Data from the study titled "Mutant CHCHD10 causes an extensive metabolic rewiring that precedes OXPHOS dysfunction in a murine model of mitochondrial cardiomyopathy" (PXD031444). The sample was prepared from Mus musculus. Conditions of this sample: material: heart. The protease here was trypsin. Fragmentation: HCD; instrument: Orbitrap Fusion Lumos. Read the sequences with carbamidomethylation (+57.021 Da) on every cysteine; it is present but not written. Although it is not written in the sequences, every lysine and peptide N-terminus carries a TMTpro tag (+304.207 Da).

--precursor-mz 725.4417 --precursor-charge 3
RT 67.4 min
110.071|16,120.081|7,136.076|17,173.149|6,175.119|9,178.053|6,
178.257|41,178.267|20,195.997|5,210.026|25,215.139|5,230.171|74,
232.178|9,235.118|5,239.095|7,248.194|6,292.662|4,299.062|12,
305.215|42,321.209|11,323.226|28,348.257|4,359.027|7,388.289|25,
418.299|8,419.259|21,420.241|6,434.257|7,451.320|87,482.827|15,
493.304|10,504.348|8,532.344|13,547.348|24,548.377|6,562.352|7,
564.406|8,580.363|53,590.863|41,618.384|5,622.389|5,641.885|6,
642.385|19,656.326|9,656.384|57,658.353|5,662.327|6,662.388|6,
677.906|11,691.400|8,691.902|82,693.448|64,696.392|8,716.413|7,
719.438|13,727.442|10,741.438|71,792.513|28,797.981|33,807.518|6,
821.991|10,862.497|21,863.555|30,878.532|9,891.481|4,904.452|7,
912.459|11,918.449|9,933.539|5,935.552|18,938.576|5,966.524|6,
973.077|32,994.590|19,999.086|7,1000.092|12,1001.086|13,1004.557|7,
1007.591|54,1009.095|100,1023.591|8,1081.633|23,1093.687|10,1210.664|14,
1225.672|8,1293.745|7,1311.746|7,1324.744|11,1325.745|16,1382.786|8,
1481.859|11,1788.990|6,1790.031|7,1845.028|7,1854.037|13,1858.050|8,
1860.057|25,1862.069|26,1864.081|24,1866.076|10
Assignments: y1 451.320 | y2 580.363 | y3 693.448 | y4 792.513 | y5 863.555 | y6 994.590 | y7 1081.633 | y8 1210.664 | y9++ 821.991 | y10++ 878.532 | b1 419.259 | b2 532.344 | b3++ 482.827 | b4 1093.687 | b4++ 547.348 | b5++ 590.863 | b6 1311.746 | b6++ 656.384 | b7 1382.786 | b7++ 691.902 | b8 1481.859 | b8++ 741.438 | b9++ 797.981 | b10++ 862.497 | y2-H2O 562.352 | b6-H2O 1293.745 | a2 504.348 | parent-H2O+++ 719.438 | tag ion 305.215
Peptide call: NLKESMAVLEK
Probability correct: 0.99
Alternatives: -
Mods: only the fixed ones
Formula: C78[13C]21H171N17[15N]6O27S
Bond coverage: 10 of 10
Neutral mass: 2173.303 Da
Residues whose order the peaks leave open: none